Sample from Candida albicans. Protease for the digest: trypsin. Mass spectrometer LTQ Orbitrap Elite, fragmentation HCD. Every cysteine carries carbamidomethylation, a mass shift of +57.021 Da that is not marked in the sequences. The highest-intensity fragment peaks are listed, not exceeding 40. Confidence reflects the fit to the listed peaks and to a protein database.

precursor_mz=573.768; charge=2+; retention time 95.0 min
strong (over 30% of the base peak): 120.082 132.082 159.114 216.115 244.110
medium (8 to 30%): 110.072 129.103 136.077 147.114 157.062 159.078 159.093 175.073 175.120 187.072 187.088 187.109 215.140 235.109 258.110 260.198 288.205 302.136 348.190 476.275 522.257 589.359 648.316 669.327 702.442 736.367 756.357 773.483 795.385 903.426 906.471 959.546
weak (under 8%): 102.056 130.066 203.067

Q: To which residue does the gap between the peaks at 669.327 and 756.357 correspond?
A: Here the gap is 87.030, a match for serine (S) with its residue mass of 87.032.

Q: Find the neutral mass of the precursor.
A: 1145.521 Da = 2 × (m/z − 1.00728).

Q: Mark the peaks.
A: y1 147.11, y3 348.19, y5 522.26, y6 669.33, y7 756.36, y8 903.43, b2 244.11, y1-H2O 129.10, a2 216.12, imm(F) 120.08, imm(W) 159.09

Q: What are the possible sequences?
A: GWFSFSSSNK
Chance of being right: 0.99
Could also be: none found
Another precursor seems to contribute: SVDAALLSEIK [z=2] - b2 187.11, y2 260.20, b3 302.14, y4 476.28, y5 589.36, y6 702.44, y7 773.48, y9 959.55